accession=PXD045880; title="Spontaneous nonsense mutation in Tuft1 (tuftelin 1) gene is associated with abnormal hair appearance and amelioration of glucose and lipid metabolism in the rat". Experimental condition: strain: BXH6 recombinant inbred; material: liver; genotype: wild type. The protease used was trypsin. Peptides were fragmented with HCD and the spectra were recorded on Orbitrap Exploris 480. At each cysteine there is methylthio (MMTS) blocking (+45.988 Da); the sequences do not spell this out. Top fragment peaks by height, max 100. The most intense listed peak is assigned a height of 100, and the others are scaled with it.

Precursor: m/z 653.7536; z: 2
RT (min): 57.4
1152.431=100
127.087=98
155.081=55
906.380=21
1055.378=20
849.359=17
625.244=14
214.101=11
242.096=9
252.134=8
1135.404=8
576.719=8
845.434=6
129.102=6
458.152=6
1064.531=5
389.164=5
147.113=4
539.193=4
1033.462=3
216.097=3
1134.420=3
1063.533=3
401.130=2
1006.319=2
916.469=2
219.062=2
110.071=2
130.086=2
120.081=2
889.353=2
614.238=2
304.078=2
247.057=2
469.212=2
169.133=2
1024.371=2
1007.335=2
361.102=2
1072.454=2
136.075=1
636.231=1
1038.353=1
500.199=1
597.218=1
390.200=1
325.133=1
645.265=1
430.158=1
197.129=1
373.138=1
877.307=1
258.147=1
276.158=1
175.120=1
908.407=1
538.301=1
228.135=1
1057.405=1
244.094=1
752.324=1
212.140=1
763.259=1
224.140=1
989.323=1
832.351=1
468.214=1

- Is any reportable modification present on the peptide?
  Negative.

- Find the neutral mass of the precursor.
  The calculation (m/z − 1.00728) × 2 returns 1305.493 Da.

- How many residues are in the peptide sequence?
  The peptide is 12 residues long.

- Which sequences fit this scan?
  GPPCGPVNCNEK
Est. probability: 0.99
Not ruled out: none

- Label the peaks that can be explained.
  147.113 is y1 +K, 276.158 is y2 +E, 390.200 is y3 +N, 539.193 is y4 +C, 849.359 is y7 +PVN, 906.380 is y8 +G, 1055.378 is y9 +C, 1152.431 is y10 +P, 576.719 is y10 2+, 625.244 is y11 2+ +P, 155.081 is b2 +GP, 252.134 is b3 +P, 401.130 is b4 +C, 458.152 is b5 +G, 129.102 is y1-H2O, 130.086 is y1-NH3, 258.147 is y2-H2O, 889.353 is y8-NH3, 1038.353 is y9-NH3, 1134.420 is y10-H2O, 1135.404 is y10-NH3, 127.087 is a2, 224.140 is a3, 373.138 is a4, 430.158 is a5, 169.133 is internal PV-CO, 197.129 is internal PV, 216.097 is internal NE-CO, 219.062 is internal PC-CO, 244.094 is internal NE, 247.057 is internal PC, 304.078 is internal PCG, 500.199 is internal PCGPV, 614.238 is internal PCGPVN